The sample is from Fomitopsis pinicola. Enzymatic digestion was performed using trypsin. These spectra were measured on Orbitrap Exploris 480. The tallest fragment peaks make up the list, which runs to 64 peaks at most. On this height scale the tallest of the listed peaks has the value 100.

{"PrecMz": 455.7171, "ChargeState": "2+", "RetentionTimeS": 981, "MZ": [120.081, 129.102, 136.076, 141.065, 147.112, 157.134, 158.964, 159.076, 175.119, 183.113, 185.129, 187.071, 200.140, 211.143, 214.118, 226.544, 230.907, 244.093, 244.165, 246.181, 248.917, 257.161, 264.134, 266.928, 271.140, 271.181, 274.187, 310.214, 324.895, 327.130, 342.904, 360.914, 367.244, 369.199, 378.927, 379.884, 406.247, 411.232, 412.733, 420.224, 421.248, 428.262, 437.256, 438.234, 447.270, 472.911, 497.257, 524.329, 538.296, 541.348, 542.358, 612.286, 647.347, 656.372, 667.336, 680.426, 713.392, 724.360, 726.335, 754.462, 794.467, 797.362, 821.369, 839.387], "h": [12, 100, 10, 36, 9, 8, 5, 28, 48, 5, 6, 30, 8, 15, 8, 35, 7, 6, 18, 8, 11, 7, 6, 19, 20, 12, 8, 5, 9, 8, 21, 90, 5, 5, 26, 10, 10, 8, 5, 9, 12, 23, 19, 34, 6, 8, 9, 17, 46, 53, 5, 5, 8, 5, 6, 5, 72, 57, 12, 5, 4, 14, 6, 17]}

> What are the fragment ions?
y1 175.119, y2 274.187, y4 538.296, y5 667.336, y6 724.360, y7 839.387, b2 187.071, b3 244.093, y2-NH3 257.161, y3-NH3 420.224, y7-H2O 821.369, a2 159.076, Imm-Y 136.076

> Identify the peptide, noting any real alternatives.
ADGETYVR - 99%

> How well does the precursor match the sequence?
Computed m/z 455.7169, giving +0.5 ppm error.

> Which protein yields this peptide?
Fe2OG dioxygenase domain-containing protein (FOMPIDRAFT_1119271, S8FUY4, Fomitopsis schrenkii), residues 184 to 191.